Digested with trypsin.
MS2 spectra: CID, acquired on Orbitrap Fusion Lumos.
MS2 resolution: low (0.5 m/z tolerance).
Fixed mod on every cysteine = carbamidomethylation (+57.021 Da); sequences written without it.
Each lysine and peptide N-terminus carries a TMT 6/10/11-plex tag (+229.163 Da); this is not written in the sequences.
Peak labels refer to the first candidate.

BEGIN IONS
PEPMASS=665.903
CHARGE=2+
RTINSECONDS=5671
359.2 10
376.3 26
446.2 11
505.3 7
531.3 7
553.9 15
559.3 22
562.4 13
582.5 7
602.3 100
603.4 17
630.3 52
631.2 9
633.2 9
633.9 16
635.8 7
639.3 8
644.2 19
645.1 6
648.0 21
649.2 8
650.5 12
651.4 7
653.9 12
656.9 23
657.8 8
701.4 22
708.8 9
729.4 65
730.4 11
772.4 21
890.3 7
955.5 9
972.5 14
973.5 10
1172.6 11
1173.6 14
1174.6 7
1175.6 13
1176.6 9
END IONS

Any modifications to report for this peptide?
No modification to report.

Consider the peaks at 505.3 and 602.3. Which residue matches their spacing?
The observed gap, 97.0, agrees with the residue mass of proline (P), 97.1.

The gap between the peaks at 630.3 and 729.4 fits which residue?
For a gap of 99.1, the match is valine (V), with residue mass 99.1.

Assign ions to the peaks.
359.2 [b1] | 376.3 [y1] | 446.2 [b2] | 505.3 [y2] | 531.3 [a3] | 559.3 [b3] | 602.3 [y3] | 603.4 [y3 iso1] | 630.3 [b4] | 631.2 [b4 iso1] | 656.9 [p-H2O(2+)] | 701.4 [y4] | 729.4 [b5] | 730.4 [b5 iso1] | 772.4 [y5] | 955.5 [b7] | 972.5 [y7] | 973.5 [y7 iso1]

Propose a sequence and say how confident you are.
ESIAVPEK
Assignment confidence: 99%
Next best: -

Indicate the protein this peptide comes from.
Isoform 4 of Microtubule-actin cross-linking factor 1, isoforms 1/2/3/4 (Macf1, Q9QXZ0-4), residues 13 to 20.

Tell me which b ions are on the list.
b1, b2, b3, b4, b5 and b7.

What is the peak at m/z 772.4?
Assignment for m/z 772.4: y5, i.e. the last 5 residues (AVPEK), charge 1+.

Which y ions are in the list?
y1, y2, y3, y4, y5 and y7.